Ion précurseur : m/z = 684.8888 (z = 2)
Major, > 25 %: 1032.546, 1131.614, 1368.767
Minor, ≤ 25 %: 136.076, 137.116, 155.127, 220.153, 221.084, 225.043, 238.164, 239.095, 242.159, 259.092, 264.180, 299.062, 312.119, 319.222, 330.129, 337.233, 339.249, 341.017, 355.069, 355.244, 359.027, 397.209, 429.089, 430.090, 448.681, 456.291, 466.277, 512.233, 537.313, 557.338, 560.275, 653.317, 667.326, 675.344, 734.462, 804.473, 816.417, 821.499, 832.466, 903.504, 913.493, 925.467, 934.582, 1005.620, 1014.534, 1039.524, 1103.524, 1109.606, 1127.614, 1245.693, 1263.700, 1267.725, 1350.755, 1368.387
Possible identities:
- TK[Label:13C(6)15N(2)]VEAFQTTISK[Label:13C(6)15N(2)] 0.99
Modified residues: a heavy SILAC label on K2 and a heavy SILAC label on K12
Precursor error: -0.1 ppm
Matched intensity: 69%
Cleavages seen: 10 of 11
Protein match: Proteasome activator complex subunit 2 (PSME2, Q9UL46)
Residues: 155-166
Organism: Homo sapiens
Neutral mass: 1367.763 Da
Stretches of unproven order: F6-Q7
Matched peaks: [(1368.767, "prec"), (1131.614, "y10"), (1032.546, "y9"), (137.116, "y1-H2O"), (238.164, "b2"), (903.504, "y8"), (832.466, "y7"), (337.233, "b3"), (1267.725, "y11"), (242.159, "y2"), (220.153, "b2-H2O"), (557.338, "y5"), (319.222, "b3-H2O"), (456.291, "y4"), (537.313, "b5"), (1014.534, "b9"), (466.277, "b4"), (155.127, "y1"), (1127.614, "b10"), (355.244, "y3"), (913.493, "b8"), (1109.606, "b10-H2O")]

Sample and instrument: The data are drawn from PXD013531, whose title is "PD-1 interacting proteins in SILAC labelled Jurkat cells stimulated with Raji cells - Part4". The sample derives from Homo sapiens. Sample conditions: strain: Jurkat T cells with heavy-labelled Raji B cells; material: PD-1-OST affinity-purified complexes from cell lysate; extract: Strep-Tactin affinity purification. Proteins were digested with trypsin. What were the spectra measured on? Orbitrap Fusion Lumos. Fragment peaks have been charge-reduced to 1+ wherever their charge could be determined.